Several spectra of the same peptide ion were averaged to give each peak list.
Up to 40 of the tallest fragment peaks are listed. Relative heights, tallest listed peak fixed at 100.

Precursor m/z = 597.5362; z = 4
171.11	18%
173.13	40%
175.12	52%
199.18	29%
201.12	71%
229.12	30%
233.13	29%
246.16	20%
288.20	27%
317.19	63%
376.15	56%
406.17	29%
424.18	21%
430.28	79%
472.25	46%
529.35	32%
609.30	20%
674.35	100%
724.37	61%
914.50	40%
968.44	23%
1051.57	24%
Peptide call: LSPYDAAC[+57.0215]AGC[+57.0215]VAHGAAADVLAAR
P(correct): 0.90
Formula: C100H159N31O33S2
Calculated monoisotopic mass: 2386.1158 Da
Intensity explained: 54%
Cleavages seen: 8 of 23
Order not shown by the fragments: L1-S2, P3-A13, G15-D19
Interpreted peaks: 175.12 [y1 +R]; 246.16 [y2 +A]; 317.19 [y3 +A]; 430.28 [y4 +L]; 529.35 [y5 +V]; 914.50 [y10]; 1051.57 [y11 +H]; 201.12 [b2 +LS]; 173.13 [a2]; 171.11 [int(VA)]; 376.15 [int(PYD)]

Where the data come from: The sample was taken from Escherichia coli. Precursor fragmentation: HCD.